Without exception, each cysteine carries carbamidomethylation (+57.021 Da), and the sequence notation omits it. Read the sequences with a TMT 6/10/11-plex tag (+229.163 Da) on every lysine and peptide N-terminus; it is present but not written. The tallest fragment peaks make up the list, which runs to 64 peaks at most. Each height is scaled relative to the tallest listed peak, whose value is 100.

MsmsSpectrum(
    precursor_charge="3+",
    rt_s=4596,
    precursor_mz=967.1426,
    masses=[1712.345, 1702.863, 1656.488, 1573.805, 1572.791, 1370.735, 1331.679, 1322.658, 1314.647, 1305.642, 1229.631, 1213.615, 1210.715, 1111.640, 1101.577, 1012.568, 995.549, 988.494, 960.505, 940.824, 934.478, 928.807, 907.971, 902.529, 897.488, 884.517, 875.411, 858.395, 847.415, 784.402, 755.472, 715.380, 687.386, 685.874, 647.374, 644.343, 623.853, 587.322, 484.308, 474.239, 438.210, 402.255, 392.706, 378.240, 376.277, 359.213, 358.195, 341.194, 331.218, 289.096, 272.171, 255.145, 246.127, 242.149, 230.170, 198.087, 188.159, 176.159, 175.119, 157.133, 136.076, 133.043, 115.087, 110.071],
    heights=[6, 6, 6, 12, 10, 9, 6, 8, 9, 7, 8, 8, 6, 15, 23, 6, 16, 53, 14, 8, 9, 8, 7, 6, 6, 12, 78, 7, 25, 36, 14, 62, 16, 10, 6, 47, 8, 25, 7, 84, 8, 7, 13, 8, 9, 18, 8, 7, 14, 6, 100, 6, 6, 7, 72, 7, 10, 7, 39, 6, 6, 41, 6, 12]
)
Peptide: EDLGACLLQSDCVVQEGKS(ph)PR
Confidence: 99%
Close rivals: none found
Modified residues: phosphorylation on S19 | Chemical formula: C112[13C]8H202N31[15N]2O43PS2 | Precursor error: +1.3 ppm | Share of listed intensity explained: 76% | Precursor neutral mass: 2898.406 Da
What each peak is: 272.17 = y2; 474.24 = b2; 875.41 = b6; 230.17 = intact tag; 715.38 = b5; 988.49 = b7; 644.34 = b4; 133.04 = imm(C(cam)); 175.12 = y1; 587.32 = b3; 847.42 = a6; 1101.58 = b8; 359.21 = b1; 687.39 = a5; 1111.64 = y8-H3PO4; 755.47 = y5-H3PO4; 331.22 = a1; 960.51 = a7; 1573.81 = y12-H3PO4 M+1; 884.52 = y6-H3PO4; 685.87 = y10-H3PO4 2+; 1572.79 = y12-H3PO4; 934.48 = precursor-H3PO4 3+; 1370.74 = y10-H3PO4; 378.24 = y5-H3PO4 2+; 1229.63 = b9; 341.19 = y3-H3PO4; 242.15 = internal LQ; 1210.72 = y9-H3PO4; 289.10 = internal GAC; 255.15 = y2-NH3; 1012.57 = y7-H3PO4

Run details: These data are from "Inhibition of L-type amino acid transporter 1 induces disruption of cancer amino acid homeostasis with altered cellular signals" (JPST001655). The sample is from Homo sapiens. Phosphoproteomics of three human biliary tract cancer cell lines treated briefly with the LAT1 inhibitor JPH203 versus untreated controls. Cells were treated for 15 or 30 minutes to find immediate phosphorylation signaling changes. Experimental condition: material: biliary tract cancer cells; strain: KKU-213; time: 30 min; extract: Fe(III)-IMAC phosphopeptide enrichment. For digestion, trypsin was used. Acquired on Q Exactive.